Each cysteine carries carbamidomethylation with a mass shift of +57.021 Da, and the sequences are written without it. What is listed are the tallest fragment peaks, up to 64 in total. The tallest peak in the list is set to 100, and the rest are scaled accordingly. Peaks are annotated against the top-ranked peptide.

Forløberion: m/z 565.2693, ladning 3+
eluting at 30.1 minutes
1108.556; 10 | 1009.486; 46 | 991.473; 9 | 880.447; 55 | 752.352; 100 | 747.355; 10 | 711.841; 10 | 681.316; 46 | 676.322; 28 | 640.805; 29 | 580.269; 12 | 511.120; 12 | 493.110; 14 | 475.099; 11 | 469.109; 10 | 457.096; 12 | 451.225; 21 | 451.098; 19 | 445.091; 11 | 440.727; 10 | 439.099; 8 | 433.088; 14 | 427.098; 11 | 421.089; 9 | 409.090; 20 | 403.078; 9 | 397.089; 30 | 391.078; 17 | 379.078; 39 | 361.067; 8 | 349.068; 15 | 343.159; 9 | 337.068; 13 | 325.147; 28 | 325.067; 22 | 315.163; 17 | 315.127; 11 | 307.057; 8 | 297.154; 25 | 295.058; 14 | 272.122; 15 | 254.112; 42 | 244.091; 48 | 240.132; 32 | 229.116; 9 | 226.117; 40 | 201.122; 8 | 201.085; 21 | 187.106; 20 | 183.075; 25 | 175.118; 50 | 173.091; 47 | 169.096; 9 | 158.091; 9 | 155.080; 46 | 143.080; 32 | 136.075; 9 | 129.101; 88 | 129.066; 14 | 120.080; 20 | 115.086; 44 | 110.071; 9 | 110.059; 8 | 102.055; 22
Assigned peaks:
a1 102.055
int AA-CO 115.086
immonium F 120.080
int AG 129.066
int AA 143.080
y1-NH3 158.091
a2 173.091
y1 175.118
b2-H2O 183.075
b2 201.085
int VE-CO 201.122
y3++ 226.117
int VE 229.116
int AGD 244.091
b3-H2O 254.112
b3 272.122
int AAGD 315.127
a4 315.163
b4-H2O 325.147
b4 343.159
y7++ 440.727
y3 451.225
y4 580.269
y11++ 640.805
y12++ 676.322
y5 681.316
y13++ 711.841
y14++ 747.355
y6 752.352
y7 880.447
y8-H2O 991.473
y8 1009.486
y9 1108.556
What it could be:
1. EAAAAGDVEKATEFQ[Deamidated]R 98%
PTMs: deamidation on Q15
Elemental formula: C71H112N20O28
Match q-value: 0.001
Taxon: Streptomyces coelicolor

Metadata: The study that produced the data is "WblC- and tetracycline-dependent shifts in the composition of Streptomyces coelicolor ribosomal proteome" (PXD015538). The sample originates from Streptomyces coelicolor A3(2). The sample: strain: A3(2); material: 70S ribosome fraction; genotype: wild type; treatment: untreated. The digestion used trypsin. The mass spectrometer used was Q Exactive, with HCD as the fragmentation method.